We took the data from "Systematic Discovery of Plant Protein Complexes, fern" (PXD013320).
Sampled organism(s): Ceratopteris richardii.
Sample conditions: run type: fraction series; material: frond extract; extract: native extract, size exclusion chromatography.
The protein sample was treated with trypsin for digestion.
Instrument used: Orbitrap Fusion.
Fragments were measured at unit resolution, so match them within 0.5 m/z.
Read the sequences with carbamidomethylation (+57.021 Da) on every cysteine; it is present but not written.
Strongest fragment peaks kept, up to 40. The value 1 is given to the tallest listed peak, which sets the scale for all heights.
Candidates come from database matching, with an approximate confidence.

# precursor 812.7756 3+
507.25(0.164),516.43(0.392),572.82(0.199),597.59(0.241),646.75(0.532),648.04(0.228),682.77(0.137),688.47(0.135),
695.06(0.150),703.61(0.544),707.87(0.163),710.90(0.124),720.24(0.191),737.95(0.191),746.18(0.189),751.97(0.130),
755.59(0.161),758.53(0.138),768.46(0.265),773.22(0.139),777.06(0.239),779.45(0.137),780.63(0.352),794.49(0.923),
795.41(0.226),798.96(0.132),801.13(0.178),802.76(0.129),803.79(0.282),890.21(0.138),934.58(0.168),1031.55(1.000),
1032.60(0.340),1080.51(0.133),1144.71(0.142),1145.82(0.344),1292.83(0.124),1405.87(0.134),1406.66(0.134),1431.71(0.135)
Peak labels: y9 1031.55 | b14(2+) 703.61 | b13(2+) 646.75 | y9(2+) 516.43 | y9 13C 1032.60 | b12(2+) 597.59 | y10(2+) 572.82 | y8 934.58 | y10 1144.71 | b14 1405.87 | b11 1080.51 | b15(2+) 751.97 | b16(2+) 802.76 | b13 1292.83
Peptide call: FTEAGVGHPALIVLPTTTQEVQK
Assignment confidence: 0.90
Elemental formula: C110H178N28O34; Theoretical neutral mass: 2435.3060 Da; Precursor mass error: -0.4 ppm; Share of listed intensity explained: 43%; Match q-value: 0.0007; From protein: FAD-binding PCMH-type domain-containing protein (KP509_01G101000, A0A8T2VME2); Taxon: Ceratopteris richardii; Order not shown by the fragments: F1-L11, T17-K23